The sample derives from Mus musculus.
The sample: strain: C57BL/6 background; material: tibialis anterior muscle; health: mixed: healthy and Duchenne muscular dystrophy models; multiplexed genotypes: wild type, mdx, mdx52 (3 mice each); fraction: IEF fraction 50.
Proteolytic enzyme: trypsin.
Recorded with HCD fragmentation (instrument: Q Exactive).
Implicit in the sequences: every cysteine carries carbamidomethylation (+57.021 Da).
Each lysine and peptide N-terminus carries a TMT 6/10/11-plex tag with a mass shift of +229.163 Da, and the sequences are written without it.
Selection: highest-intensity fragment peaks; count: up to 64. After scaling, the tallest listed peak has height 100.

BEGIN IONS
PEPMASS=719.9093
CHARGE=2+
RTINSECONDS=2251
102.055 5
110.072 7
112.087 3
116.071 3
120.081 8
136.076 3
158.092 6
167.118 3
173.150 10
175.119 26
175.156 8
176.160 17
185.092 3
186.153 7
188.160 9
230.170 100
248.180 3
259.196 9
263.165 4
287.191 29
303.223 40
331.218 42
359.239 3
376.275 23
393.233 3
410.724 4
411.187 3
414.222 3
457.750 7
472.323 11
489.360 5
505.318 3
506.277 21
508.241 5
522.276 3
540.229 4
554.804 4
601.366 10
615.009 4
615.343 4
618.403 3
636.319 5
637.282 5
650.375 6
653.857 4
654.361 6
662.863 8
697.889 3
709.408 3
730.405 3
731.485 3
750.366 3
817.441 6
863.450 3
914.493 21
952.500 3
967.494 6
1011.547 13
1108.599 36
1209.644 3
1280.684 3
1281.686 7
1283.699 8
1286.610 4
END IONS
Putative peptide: TPPPSEELLAR
Confidence: confident
Mods: only the fixed ones
Elemental formula: C61[13C]4H108N15[15N]O20
Precursor error: +0.7 ppm
Explained intensity: 61%
Cleavages seen: 9 of 10
Species: Mus musculus
Residues the ladder does not order: L9-A10
Ion assignments: 102.06 [immonium E] | 112.09 [immonium R-17] | 158.09 [y1-17] | 175.12 [y1] | 185.09 [internal PS] | 230.17 [intact tag] | 303.22 [a1] | 331.22 [b1] | 359.24 [y3] | 411.19 [internal PPSE] | 457.75 [y8^2] | 472.32 [y4] | 506.28 [y9^2] | 508.24 [internal PPPSE] | 540.23 [internal PPSEE] | 554.80 [y10^2] | 601.37 [y5] | 637.28 [internal PPPSEE] | 709.41 [b5] | 730.41 [y6] | 817.44 [y7] | 914.49 [y8] | 967.49 [b7] | 1011.55 [y9] | 1108.60 [y10]